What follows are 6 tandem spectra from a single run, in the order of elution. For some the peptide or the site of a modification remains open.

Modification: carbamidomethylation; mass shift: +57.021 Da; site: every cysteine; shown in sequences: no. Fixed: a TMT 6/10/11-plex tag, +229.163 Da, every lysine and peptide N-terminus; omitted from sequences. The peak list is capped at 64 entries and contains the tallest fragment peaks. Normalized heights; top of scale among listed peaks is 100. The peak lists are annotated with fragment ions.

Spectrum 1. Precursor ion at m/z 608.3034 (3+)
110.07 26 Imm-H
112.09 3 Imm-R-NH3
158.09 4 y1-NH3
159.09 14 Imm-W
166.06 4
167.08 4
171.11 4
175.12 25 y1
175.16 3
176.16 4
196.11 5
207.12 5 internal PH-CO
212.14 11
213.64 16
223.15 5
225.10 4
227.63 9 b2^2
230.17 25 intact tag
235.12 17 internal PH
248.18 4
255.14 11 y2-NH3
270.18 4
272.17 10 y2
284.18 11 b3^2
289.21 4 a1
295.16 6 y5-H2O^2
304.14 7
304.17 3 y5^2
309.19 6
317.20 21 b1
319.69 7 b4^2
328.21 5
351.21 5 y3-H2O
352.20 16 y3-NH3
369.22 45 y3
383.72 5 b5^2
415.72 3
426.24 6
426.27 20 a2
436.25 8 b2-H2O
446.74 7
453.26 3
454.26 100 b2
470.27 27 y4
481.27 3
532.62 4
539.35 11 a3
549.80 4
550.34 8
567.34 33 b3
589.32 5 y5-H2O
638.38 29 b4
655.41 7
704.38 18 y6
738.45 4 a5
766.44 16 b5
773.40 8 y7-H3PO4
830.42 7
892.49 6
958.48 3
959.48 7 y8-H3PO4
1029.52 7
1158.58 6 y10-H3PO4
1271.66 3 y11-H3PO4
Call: SHIAQWS[+79.9663]PHTPPR (near certain, 99%)

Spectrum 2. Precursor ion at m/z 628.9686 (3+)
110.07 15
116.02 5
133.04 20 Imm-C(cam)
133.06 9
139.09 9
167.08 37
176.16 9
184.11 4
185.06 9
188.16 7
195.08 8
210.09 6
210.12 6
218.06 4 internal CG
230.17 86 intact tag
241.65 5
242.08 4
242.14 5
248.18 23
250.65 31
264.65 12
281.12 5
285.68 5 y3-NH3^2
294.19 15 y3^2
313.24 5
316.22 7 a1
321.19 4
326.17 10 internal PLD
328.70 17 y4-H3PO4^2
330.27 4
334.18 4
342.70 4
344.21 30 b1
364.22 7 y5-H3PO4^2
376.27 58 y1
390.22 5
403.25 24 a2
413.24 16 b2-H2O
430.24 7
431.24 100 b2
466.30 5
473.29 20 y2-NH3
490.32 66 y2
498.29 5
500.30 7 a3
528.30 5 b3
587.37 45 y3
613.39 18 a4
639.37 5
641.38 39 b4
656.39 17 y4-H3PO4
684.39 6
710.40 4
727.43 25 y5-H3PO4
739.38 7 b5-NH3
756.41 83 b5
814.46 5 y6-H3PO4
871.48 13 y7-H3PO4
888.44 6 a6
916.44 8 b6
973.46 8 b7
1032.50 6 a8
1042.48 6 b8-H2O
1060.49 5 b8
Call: NSPLDCGSAS[+79.9663]PNK (near certain, 99%)

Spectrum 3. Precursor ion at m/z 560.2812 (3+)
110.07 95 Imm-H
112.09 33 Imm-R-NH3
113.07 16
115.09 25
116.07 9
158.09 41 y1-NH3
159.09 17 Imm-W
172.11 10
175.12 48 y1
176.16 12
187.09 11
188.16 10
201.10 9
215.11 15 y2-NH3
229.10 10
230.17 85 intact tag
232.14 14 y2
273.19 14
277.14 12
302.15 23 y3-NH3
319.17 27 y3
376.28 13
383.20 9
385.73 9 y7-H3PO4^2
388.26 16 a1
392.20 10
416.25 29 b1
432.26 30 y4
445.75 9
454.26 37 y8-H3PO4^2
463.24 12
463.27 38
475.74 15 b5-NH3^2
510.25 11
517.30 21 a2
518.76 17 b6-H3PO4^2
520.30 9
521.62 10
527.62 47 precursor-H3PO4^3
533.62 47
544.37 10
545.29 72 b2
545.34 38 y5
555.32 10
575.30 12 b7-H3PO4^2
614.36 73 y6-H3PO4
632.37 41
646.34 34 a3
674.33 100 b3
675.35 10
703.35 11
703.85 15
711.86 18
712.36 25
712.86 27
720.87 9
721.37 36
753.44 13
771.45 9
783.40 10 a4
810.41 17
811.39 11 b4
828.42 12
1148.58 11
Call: WEEHRS[+79.9663]LLSGR (near certain, 99%)

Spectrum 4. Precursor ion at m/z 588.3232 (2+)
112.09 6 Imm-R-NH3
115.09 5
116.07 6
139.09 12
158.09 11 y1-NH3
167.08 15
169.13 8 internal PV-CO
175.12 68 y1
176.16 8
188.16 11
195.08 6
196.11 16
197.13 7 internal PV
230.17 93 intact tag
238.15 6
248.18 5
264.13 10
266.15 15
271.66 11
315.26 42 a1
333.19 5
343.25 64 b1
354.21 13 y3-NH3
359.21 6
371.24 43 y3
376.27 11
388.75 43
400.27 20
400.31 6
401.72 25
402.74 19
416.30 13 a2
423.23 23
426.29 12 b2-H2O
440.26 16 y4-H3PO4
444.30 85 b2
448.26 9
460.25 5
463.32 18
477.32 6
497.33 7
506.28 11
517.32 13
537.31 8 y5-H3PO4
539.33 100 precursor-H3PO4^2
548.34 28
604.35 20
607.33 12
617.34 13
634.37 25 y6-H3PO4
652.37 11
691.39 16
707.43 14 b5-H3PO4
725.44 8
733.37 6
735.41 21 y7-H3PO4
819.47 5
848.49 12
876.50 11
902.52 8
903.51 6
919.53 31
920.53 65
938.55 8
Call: LTPPS[+79.9663]PVR (near certain, 99%)

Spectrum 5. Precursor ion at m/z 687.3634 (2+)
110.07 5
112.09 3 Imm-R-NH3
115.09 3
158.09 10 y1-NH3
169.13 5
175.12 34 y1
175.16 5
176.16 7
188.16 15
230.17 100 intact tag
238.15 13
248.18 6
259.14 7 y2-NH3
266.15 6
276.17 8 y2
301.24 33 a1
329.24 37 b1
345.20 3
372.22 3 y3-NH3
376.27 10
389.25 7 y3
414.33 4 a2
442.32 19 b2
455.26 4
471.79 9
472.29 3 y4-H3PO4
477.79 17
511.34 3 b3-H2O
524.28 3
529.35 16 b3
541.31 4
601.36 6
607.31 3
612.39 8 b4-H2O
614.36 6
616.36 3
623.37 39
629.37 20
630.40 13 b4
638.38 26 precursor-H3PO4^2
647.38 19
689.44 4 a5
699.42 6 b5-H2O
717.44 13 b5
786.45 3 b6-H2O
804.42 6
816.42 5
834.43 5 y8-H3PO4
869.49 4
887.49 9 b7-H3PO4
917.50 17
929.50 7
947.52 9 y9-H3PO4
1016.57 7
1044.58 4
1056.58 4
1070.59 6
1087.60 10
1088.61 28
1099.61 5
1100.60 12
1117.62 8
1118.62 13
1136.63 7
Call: VLSTSST[+79.9663]LTR (likely, 70%); else VLSTSS[+79.9663]TLTR (long shot, 20%); else VLSTS[+79.9663]STLTR (long shot, 10%)
The doubt is over which residue is modified.

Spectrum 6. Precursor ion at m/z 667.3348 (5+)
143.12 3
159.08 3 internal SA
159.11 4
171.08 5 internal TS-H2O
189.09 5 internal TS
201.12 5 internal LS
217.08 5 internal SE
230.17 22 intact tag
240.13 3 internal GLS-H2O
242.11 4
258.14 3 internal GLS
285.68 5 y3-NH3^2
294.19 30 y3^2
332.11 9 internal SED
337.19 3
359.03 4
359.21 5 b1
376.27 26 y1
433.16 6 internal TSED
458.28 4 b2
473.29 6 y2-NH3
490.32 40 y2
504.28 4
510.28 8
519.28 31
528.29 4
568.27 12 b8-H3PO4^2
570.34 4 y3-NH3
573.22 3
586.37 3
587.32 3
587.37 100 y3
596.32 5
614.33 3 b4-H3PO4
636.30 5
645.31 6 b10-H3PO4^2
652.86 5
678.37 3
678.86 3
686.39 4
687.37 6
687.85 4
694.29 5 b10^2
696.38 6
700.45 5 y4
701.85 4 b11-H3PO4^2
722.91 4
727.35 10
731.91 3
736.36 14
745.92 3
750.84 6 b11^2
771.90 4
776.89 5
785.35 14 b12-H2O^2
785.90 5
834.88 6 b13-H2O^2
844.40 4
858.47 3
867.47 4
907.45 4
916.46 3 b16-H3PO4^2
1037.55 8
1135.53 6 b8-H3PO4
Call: EVSS[+79.9663]RPST[+79.9663]PGLSVVSGISATSEDIPNK (long shot, 35%); else EVS[+79.9663]SRPST[+79.9663]PGLSVVSGISATSEDIPNK (long shot, 25%); else EVSSRPS[+79.9663]T[+79.9663]PGLSVVSGISATSEDIPNK (long shot, 10%); else EVSS[+79.9663]RPS[+79.9663]TPGLSVVSGISATSEDIPNK (long shot, 10%)
The doubt is over which residue is modified.

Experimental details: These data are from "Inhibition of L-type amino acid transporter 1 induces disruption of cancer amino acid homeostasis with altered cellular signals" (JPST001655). Species: Homo sapiens. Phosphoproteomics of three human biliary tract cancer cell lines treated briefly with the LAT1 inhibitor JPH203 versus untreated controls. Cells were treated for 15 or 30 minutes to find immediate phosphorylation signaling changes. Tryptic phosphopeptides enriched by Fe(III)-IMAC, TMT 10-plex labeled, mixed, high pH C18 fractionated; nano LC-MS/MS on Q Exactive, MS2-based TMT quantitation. Sample conditions: material: biliary tract cancer cells; strain: KKU-100; time: 30 min; extract: Fe(III)-IMAC phosphopeptide enrichment. Protein cleavage by trypsin. Which instrument? Q Exactive.